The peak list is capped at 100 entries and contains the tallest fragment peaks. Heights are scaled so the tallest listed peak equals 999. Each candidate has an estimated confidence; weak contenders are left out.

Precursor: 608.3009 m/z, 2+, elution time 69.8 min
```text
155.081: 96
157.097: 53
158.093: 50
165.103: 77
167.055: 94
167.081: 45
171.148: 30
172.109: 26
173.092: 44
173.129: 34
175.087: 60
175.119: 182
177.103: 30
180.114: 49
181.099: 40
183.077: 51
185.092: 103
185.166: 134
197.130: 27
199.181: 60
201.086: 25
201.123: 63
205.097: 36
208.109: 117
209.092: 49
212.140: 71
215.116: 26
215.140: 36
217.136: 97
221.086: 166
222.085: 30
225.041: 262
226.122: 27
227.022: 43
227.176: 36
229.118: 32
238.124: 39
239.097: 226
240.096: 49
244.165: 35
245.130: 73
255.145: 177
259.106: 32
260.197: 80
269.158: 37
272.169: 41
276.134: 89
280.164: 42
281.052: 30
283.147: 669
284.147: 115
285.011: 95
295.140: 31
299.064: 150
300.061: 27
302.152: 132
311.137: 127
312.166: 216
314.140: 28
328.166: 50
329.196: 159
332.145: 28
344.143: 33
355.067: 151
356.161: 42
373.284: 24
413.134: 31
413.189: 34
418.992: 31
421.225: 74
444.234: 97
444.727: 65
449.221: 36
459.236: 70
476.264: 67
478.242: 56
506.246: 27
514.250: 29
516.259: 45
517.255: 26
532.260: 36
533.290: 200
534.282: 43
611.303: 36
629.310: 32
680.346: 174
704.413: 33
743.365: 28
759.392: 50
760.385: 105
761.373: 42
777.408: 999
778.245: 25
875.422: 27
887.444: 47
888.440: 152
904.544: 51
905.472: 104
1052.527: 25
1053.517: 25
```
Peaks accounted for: 155.081 [int. GP]; 158.093 [y1-NH3]; 175.119 [y1]; 177.103 [int. FG-CO]; 205.097 [int. FG]; 217.136 [int. PF-CO]; 245.130 [int. PF]; 255.145 [y2-NH3]; 272.169 [y2]; 276.134 [int. FQ]; 283.147 [a2]; 302.152 [int. PFG]; 311.137 [b2]; 312.166 [y3-NH3]; 329.196 [y3]; 444.727 [y8-NH3²⁺]; 449.221 [int. PFGF]; 459.236 [y4-NH3]; 476.264 [y4]; 516.259 [y5-NH3]; 533.290 [y5]; 680.346 [y6]; 760.385 [y7-NH3]; 777.408 [y7]; 888.440 [y8-NH3]; 905.472 [y8]; 1052.527 [y9]
Likeliest peptide: YFQPFGFGPR 99%
Molecular formula: C61H78N14O13; Mass error: -0.0 ppm; Explained intensity: 50%; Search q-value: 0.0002; Source protein: Aromatase (CYP19A1, P11511); Observed mass: 1214.587 Da

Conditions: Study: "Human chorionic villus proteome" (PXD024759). organism=Homo sapiens. Sample conditions: material: chorionic villus. The protein sample was treated with trypsin for digestion. Acquisition was done on Q Exactive.